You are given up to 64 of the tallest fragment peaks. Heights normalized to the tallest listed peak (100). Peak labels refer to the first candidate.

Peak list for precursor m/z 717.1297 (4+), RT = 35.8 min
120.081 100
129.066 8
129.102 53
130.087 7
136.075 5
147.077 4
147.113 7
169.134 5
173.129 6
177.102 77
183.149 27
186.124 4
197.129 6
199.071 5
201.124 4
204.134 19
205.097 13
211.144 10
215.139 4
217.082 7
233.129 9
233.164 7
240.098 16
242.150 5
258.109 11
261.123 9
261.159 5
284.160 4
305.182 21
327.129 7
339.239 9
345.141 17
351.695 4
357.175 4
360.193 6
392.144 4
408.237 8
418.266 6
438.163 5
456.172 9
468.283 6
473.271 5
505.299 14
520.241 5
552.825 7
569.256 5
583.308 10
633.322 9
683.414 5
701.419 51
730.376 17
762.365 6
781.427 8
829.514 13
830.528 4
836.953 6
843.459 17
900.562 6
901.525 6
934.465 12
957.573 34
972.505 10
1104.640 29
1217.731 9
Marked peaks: [(147.113, "y1 +K"), (204.134, "y2 +G"), (305.182, "y3 +T"), (418.266, "y4 +L"), (505.299, "y5 +S"), (701.419, "y7 +PV"), (829.514, "y8 +K"), (957.573, "y10 +GA"), (1104.640, "y11 +F"), (552.825, "y11 2+"), (1217.731, "y12 +L"), (781.427, "y15 2+ +SEQ"), (205.097, "b2 +GF"), (934.465, "b8"), (129.102, "y1-H2O"), (130.087, "y1-NH3"), (186.124, "y2-H2O"), (201.124, "y4-NH3 2+"), (683.414, "y7-H2O"), (836.953, "y16-NH3 2+"), (177.102, "a2"), (129.066, "GA internal"), (169.134, "PV-CO internal"), (183.149, "PI-CO internal"), (197.129, "PV internal"), (199.071, "SE-H2O internal"), (211.144, "PI internal"), (215.139, "LT internal"), (217.082, "SE internal"), (233.164, "FL-CO internal"), (240.098, "EQ-H2O internal"), (242.150, "QL internal"), (258.109, "EQ internal"), (261.159, "FL internal"), (284.160, "PVS internal"), (327.129, "EQS-H2O internal"), (339.239, "PIK internal"), (345.141, "EQS internal"), (392.144, "EDF internal"), (468.283, "PIKE internal"), (520.241, "KEDF internal"), (583.308, "PIKED internal"), (730.376, "PIKEDF internal"), (120.081, "imm F")]
Suggested sequence: GFPIKEDFLEQSEQLFGAKPVSLTGK (0.99)
Modifications: none
Calculated monoisotopic mass: 2864.4960 Da
Precursor mass error: -2.2 ppm
Intensity explained: 84%
Cleavages seen: 13 of 25
Organism: Homo sapiens
Observed mass: 2864.490 Da
Order not shown by the fragments: G1-F2, P3-F8, L9-Q11, S12-Q14, G17-A18, P20-V21

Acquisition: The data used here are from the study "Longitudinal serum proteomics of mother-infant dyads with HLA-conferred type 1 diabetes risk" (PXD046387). Sample species: Homo sapiens. Experimental condition: material: serum; clinical group: HLA-conferred type 1 diabetes risk; time: time of delivery. The enzyme used for digestion was trypsin. Fragmentation was carried out by HCD, with Q Exactive HF as the instrument.